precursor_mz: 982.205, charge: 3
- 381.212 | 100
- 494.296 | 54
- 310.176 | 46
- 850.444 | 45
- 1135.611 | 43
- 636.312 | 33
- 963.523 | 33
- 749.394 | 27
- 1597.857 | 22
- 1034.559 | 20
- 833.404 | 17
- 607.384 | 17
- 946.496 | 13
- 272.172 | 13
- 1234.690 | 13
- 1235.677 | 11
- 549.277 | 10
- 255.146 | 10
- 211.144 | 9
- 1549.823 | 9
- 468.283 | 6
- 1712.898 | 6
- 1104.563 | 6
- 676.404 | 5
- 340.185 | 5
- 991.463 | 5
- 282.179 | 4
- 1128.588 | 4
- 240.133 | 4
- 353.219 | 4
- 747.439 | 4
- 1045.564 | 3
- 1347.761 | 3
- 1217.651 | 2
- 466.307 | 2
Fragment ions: 211.144 (internal-PL), 255.146 (y2-17), 272.172 (y2), 282.179 (a3), 310.176 (b3), 340.185 (internal-PLE), 353.219 (a4), 381.212 (b4), 468.283 (internal-PLEK), 494.296 (b5), 549.277 (y4), 607.384 (b6), 636.312 (y5), 676.404 (b7-18), 747.439 (b8-18), 749.394 (y6), 833.404 (y7-17), 850.444 (y7), 946.496 (y8-17), 963.523 (y8), 1034.559 (y9), 1135.611 (y10), 1217.651 (y11-17), 1234.690 (y11), 1347.761 (y12), 1549.823 (y14), 1597.857 (b15), 1712.898 (y15)
Match: [Gln->pyro-Glu]-QVVALLSAPLEKYSDIVTALTLSNYPR (0.99)
Calculated mass: 2943.5957 Da; Matched intensity: 94%; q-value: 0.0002

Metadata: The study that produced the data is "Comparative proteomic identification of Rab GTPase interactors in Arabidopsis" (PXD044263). The origin of the sample is Arabidopsis thaliana. Recorded for this sample: strain: Col-0; material: roots; treatment: naphthyl acetic acid; dose: 5 µM; time: 3 days after treatment (17 days growth); medium: 0.3x Murashige and Skoog, 1% sucrose, liquid; extract: anti-GFP co-immunoprecipitation of crosslinked microsomes. Proteins were cut into peptides with trypsin. The mass spectrometer used for acquisition was Q Exactive.